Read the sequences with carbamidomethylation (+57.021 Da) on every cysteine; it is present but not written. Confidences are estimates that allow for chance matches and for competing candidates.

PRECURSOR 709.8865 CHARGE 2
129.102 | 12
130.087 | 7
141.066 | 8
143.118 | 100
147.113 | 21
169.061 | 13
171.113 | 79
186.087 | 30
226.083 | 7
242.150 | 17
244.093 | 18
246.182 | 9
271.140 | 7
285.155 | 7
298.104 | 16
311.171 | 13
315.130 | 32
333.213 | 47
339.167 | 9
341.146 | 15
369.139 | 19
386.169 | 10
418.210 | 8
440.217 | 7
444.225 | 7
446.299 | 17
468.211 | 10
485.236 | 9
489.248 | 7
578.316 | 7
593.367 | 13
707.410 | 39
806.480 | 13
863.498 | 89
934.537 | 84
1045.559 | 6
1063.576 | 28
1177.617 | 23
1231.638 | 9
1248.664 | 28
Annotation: 147.113 y(1) +K, 246.182 y(2) +V, 333.213 y(3) +S, 446.299 y(4) +I, 593.367 y(5) +F, 707.410 y(6) +N, 806.480 y(7) +V, 863.498 y(8) +G, 934.537 y(9) +A, 1063.576 y(10) +E, 1177.617 y(11) +N, 1248.664 y(12) +A, 171.113 b(2) +AV, 242.150 b(3) +A, 485.236 b(5) +NE, 129.102 y(1)-18, 130.087 y(1)-17, 1231.638 y(12)-17, 339.167 b(4)-17, 468.211 b(5)-17, 143.118 a(2), 186.087 internal-AN, 226.083 internal-NE-18, 244.093 internal-NE, 271.140 internal-GVN, 285.155 internal-VAN, 315.130 internal-ANE, 386.169 internal-ANEA, 418.210 internal-GVNF
Ranked matches:
1. AVANEAGVNFISVK (very high)
Formula: C63H103N17O20
Calculated mass: 1417.7565 Da
Mass error: +1.4 ppm
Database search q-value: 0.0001
Neutral mass: 1417.758 Da

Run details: Digestion was done with trypsin. MS/MS on Q Exactive, fragmentation by HCD.